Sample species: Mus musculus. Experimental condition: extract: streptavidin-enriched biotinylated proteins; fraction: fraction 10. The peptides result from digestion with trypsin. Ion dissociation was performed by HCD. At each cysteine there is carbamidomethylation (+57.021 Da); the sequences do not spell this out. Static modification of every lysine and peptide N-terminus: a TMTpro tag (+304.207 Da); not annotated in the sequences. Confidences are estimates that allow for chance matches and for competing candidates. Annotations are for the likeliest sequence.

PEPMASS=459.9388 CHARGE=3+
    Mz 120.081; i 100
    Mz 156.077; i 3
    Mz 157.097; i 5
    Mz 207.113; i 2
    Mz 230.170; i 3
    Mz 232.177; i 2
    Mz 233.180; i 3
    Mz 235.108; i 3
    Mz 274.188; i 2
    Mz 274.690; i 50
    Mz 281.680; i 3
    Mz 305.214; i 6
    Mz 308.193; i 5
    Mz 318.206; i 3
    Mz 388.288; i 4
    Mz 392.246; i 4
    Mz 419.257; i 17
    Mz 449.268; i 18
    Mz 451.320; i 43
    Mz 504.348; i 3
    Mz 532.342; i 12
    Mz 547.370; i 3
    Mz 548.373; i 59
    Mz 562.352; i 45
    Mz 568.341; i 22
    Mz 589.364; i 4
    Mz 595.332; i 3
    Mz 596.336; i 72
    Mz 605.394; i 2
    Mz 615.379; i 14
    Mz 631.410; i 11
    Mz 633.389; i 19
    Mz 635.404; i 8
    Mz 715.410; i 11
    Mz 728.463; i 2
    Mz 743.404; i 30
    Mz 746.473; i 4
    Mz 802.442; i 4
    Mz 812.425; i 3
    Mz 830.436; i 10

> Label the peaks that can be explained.
y1 +K 451.320
y2 +P 548.373
y2^2 274.690
y3 +S 635.404
y3^2 318.206
b1 +S 392.246
b2 +G 449.268
b3 +F 596.336
b4 +F 743.404
b5 +S 830.436
b5-18 812.425
a3 568.341
a4 715.410
a5 802.442
internal FS-28 207.113
internal FS 235.108
imm. F 120.081
cleaved tag 305.214

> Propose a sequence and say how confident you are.
SGFFSPK - 99%

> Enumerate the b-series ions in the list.
b1, b2, b3, b4 and b5.

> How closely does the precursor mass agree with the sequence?
The mass error is -0.3 ppm, as the calculated m/z is 459.9389.